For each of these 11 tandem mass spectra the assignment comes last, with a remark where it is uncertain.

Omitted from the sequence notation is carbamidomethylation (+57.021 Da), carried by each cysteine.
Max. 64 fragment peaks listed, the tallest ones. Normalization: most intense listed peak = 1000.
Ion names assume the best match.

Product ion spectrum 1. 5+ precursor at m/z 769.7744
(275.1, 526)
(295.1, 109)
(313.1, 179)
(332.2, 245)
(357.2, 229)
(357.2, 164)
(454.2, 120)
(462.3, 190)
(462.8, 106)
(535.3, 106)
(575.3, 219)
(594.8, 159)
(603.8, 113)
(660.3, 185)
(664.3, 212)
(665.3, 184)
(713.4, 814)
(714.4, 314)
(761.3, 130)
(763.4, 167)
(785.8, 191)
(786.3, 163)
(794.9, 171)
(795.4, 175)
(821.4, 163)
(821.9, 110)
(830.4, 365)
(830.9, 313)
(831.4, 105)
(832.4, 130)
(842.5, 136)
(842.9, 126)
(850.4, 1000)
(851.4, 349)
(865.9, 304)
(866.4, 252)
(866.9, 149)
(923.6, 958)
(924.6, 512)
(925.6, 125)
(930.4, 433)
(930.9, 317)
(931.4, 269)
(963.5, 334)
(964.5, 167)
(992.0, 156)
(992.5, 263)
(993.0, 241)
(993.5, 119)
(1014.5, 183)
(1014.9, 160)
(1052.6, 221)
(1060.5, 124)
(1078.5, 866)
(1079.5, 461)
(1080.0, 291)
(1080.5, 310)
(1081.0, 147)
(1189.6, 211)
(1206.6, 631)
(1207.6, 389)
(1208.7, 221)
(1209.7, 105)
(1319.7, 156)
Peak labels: none made
Sequence: none found

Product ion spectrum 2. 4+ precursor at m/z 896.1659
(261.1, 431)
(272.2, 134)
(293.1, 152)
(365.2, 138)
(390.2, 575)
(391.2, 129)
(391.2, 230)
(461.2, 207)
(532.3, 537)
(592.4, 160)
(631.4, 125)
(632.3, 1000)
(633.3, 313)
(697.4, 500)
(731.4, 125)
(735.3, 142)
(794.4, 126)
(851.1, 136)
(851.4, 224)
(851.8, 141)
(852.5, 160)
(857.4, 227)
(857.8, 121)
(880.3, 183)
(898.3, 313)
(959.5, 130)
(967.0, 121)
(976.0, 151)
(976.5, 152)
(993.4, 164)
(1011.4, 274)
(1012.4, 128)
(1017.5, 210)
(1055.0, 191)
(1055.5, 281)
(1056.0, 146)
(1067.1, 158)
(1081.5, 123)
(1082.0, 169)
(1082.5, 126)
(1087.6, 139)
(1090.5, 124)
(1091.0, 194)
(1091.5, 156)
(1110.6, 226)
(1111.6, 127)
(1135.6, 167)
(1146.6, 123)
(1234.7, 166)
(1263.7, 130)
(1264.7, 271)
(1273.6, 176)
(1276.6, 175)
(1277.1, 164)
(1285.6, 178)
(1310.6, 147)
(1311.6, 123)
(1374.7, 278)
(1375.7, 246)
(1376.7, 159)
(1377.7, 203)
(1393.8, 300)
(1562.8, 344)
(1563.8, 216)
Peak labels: none made
Sequence: none found

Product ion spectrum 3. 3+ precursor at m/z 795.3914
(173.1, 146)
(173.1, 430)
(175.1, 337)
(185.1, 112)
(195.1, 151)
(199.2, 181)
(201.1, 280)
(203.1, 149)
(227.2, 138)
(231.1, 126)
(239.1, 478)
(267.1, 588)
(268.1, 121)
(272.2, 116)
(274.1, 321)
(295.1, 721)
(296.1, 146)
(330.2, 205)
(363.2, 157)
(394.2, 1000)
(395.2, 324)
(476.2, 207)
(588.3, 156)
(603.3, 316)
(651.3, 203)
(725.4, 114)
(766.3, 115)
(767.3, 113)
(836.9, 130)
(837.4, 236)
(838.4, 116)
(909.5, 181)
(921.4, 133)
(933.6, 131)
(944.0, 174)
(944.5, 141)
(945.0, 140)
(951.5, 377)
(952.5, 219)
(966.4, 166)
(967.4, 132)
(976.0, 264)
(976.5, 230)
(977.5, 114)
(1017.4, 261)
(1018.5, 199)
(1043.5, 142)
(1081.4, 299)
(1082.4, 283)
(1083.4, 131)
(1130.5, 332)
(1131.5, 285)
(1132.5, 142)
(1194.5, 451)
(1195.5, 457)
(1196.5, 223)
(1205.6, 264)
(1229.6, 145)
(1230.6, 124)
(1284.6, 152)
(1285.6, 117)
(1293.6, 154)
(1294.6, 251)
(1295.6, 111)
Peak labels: none made
Sequence: no confident match

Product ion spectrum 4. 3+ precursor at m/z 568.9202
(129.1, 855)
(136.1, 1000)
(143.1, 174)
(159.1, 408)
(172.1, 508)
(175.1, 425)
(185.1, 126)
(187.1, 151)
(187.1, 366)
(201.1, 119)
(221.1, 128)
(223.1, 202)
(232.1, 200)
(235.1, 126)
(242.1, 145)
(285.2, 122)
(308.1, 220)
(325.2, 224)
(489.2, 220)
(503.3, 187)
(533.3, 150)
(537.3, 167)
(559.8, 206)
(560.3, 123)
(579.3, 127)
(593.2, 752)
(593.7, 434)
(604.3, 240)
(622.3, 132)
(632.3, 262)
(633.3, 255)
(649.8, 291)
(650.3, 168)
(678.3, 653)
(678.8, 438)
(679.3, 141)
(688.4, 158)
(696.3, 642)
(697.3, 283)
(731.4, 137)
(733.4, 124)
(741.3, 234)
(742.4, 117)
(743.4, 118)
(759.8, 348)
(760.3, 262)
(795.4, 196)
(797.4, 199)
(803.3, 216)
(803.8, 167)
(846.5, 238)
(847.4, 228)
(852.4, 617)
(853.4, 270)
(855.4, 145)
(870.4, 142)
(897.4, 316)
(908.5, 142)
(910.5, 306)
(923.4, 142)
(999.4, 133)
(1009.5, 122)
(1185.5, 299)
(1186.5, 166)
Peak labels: none made
Sequence: unknown

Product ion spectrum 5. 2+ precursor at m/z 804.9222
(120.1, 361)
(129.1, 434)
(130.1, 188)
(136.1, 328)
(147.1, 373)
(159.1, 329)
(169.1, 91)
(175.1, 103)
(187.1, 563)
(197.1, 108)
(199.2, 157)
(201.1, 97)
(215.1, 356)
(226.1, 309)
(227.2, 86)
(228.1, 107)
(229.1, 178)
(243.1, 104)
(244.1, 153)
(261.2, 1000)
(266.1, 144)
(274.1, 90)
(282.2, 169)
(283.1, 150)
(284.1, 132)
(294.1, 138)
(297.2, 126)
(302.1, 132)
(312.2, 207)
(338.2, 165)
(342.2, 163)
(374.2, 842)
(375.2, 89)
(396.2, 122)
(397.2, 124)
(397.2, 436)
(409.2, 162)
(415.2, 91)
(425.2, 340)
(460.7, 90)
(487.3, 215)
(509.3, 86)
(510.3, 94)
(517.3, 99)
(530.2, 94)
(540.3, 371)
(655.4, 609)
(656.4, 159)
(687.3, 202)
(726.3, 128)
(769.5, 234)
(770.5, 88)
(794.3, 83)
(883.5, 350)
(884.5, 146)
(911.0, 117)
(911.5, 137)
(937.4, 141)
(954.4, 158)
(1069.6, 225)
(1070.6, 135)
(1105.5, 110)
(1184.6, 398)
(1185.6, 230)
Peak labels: none made
Sequence: unassigned

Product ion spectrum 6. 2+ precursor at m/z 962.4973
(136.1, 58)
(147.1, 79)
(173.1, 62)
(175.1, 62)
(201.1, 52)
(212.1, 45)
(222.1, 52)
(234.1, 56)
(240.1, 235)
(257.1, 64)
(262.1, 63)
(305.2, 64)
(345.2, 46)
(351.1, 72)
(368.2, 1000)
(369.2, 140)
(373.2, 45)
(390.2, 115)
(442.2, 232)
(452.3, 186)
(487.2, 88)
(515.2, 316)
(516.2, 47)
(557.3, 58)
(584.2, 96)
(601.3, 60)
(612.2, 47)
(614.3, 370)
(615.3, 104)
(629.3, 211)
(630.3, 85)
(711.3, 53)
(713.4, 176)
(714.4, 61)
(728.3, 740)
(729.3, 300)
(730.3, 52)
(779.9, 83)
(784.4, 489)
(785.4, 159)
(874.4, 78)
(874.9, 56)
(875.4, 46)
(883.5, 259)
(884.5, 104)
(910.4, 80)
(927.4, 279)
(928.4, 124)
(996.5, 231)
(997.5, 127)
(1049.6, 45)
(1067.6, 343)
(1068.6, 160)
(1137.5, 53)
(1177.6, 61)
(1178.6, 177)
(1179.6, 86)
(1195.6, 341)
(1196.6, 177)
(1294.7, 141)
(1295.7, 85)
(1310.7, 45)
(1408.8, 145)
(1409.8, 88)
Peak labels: none made
Sequence: no peptide assigned

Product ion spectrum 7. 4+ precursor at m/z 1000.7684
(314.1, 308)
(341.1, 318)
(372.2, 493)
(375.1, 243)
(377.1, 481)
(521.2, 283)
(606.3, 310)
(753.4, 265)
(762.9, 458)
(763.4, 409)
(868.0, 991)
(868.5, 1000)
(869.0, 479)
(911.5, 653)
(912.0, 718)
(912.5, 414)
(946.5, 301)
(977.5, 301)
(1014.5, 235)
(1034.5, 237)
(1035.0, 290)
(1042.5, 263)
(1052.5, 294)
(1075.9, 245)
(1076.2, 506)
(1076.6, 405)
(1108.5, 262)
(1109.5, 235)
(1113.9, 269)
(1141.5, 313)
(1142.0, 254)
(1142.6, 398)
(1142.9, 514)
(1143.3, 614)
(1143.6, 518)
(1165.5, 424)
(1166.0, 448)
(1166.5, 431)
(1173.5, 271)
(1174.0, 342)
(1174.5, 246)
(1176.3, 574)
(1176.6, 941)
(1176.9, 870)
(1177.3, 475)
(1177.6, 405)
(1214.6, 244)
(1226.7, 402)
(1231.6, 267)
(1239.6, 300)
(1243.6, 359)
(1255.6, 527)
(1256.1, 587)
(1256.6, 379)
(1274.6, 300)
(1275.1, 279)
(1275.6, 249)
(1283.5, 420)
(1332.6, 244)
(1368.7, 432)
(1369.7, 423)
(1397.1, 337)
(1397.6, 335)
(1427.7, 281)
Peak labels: none made
Sequence: no reliable match

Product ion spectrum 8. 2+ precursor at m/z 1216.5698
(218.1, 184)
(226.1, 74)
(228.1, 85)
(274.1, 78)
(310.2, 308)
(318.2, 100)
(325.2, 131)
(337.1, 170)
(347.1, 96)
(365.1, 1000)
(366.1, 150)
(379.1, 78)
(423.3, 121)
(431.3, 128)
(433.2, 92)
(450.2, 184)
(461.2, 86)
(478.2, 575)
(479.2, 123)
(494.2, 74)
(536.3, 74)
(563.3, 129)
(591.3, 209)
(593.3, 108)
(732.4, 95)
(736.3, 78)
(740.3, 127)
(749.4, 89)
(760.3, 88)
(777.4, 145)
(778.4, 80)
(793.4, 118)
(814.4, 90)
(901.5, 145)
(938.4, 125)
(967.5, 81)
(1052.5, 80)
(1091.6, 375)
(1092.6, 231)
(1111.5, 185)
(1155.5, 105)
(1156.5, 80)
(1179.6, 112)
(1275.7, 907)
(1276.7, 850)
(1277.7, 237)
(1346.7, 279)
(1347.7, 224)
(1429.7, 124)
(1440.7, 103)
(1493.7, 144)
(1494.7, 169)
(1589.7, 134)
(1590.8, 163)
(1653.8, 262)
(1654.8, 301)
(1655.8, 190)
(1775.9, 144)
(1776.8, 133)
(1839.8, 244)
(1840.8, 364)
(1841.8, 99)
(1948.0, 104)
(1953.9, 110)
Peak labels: none made
Sequence: no confident match

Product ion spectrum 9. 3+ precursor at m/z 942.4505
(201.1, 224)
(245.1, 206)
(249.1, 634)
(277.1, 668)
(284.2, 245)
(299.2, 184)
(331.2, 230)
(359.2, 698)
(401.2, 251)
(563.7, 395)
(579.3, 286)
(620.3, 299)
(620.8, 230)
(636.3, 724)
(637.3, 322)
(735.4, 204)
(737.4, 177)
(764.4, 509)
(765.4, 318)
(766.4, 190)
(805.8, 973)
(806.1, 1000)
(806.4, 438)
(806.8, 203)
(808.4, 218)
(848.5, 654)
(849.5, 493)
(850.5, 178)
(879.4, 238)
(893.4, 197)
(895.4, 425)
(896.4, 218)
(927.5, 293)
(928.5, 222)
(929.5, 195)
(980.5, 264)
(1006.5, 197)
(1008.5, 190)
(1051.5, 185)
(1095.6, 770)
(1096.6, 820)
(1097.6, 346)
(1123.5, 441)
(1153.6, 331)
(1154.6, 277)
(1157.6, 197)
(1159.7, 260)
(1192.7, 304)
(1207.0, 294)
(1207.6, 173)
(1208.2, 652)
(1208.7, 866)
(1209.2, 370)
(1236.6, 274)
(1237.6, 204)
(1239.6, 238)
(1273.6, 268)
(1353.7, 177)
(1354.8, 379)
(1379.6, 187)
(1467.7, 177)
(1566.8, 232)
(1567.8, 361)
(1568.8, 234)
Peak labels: none made
Sequence: no confident match

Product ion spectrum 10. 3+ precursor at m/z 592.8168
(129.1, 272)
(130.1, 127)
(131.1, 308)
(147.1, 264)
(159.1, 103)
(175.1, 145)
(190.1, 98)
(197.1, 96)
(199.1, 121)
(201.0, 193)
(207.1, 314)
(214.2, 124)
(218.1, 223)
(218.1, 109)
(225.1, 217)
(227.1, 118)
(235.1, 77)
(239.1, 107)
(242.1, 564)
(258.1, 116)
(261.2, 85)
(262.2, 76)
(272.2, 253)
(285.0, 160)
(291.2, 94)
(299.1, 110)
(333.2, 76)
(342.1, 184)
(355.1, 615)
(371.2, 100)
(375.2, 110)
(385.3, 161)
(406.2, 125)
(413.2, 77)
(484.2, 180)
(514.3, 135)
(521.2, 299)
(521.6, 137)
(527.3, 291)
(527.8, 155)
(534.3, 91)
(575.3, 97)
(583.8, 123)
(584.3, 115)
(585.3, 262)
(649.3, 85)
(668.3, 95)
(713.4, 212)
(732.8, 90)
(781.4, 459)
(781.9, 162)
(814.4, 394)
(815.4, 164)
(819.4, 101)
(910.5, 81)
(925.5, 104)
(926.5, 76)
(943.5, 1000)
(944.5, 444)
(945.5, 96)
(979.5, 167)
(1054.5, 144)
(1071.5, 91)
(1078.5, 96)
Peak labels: none made
Sequence: no peptide assigned

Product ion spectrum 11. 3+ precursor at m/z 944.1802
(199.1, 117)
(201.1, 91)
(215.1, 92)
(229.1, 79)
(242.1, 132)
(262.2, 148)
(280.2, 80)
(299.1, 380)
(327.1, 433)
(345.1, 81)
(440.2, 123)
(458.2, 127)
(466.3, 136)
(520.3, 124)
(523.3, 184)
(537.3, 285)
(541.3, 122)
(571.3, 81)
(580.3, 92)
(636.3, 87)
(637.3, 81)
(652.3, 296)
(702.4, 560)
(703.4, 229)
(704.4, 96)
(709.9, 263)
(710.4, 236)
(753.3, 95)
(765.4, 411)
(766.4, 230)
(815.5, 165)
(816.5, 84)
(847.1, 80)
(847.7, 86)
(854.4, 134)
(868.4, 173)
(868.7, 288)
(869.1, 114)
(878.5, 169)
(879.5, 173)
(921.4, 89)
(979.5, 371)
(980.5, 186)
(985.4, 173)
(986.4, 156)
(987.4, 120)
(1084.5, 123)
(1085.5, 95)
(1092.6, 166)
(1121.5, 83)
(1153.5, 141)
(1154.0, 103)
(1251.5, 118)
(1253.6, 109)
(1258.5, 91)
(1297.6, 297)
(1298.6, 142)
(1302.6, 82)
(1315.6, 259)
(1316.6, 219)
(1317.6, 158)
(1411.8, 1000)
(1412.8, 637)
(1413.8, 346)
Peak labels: none made
Sequence: no peptide assigned

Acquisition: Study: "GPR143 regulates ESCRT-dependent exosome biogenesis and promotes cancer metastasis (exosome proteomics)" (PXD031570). The sample under study is from Homo sapiens. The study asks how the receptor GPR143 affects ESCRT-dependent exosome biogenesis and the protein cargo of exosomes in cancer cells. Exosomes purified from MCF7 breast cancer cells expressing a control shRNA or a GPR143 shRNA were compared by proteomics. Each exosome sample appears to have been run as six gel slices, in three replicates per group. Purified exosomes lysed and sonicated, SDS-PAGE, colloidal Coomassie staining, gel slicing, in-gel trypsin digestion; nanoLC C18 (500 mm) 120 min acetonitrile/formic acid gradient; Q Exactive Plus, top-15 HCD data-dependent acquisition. Low-resolution MS/MS; allow 0.5 m/z on fragment masses.